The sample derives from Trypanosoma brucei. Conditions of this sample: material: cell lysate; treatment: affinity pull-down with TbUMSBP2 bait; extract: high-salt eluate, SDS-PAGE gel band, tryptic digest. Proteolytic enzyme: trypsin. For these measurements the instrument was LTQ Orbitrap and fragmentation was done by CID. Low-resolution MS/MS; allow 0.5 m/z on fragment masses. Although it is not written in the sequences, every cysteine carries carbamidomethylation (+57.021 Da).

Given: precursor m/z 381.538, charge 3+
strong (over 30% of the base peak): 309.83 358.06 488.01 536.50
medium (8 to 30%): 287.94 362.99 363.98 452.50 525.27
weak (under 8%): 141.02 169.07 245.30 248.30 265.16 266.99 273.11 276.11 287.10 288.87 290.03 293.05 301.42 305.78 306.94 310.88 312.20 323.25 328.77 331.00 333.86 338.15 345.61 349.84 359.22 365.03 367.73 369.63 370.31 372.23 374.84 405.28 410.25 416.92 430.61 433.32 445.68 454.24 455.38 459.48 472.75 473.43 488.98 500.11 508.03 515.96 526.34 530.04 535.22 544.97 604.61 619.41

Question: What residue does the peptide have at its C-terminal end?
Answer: Lysine, symbol K.

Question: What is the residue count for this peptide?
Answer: Length: 10 residues.

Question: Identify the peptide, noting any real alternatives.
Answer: APAAVDWREK (0.99)

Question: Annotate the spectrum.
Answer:
b2	169.07
y4^2	309.83
y9^3	358.06
y7^2	452.50
y8^2	488.01
b6	525.27
b6 isotope	526.34
y9^2	536.50

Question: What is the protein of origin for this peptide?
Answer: Cysteine proteinase (P14658), residues 126 to 135.

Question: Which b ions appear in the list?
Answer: b2 and b6.